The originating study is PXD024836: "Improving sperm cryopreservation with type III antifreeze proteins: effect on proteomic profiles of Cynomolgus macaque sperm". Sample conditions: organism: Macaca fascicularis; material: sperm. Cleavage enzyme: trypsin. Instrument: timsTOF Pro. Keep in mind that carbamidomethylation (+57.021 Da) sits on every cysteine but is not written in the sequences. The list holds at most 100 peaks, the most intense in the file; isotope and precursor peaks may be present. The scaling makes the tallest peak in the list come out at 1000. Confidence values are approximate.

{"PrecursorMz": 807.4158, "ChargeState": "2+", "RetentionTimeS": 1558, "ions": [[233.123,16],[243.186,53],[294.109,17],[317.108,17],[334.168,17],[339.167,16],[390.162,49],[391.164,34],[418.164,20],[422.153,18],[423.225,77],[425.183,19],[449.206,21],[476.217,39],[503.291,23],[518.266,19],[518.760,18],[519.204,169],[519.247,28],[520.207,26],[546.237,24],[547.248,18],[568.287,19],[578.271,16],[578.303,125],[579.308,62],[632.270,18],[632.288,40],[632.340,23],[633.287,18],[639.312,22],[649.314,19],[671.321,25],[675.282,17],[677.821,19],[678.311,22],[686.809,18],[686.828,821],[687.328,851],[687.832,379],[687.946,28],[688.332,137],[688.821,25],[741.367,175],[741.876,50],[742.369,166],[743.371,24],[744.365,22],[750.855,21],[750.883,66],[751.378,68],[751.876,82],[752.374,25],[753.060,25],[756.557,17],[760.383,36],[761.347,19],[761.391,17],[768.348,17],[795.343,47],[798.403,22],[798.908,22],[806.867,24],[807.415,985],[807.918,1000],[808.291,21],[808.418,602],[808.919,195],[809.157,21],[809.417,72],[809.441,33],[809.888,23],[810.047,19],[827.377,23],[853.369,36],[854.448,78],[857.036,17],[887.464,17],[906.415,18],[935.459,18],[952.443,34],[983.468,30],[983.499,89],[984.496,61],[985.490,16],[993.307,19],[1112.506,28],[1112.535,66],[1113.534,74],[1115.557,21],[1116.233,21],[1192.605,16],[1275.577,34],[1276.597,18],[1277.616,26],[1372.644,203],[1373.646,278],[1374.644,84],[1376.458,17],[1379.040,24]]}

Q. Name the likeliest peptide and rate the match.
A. LKPYEEIYGVSSTK
Posterior probability: 0.99

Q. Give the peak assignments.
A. 390.162: int PYE | 422.153: int YEE | 518.760: b8++ | 519.204: int PYEE | 520.207: int PYEE M+1 | 578.303: y6 | 579.308: y6 M+1 | 632.288: int PYEEI | 633.287: int PYEEI M+1 | 677.821: y12-H2O++ | 678.311: y12-NH3++ | 686.828: y12++ | 687.328: y12++ M+1 | 687.832: y12++ M+2 | 688.332: y12++ M+3 | 741.367: y7 | 742.369: y7 M+1 | 743.371: y7 M+2 | 750.883: y13++ | 760.383: b6 | 761.391: b6 M+1 | 795.343: int PYEEIY | 798.403: p-H2O++ | 798.908: p-H2O++ M+1 | 807.415: p++ | 807.918: p++ M+1 | 808.418: p++ M+2 | 808.919: p++ M+3 | 854.448: y8 | 983.499: y9 | 984.496: y9 M+1 | 1112.535: y10 | 1113.534: y10 M+1 | 1192.605: b10 | 1275.577: y11 | 1372.644: y12 | 1373.646: y12 M+1 | 1374.644: y12 M+2

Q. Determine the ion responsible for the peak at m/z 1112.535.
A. m/z 1112.535, ion y10, the last 10 residues (EEIYGVSSTK), charge 1+.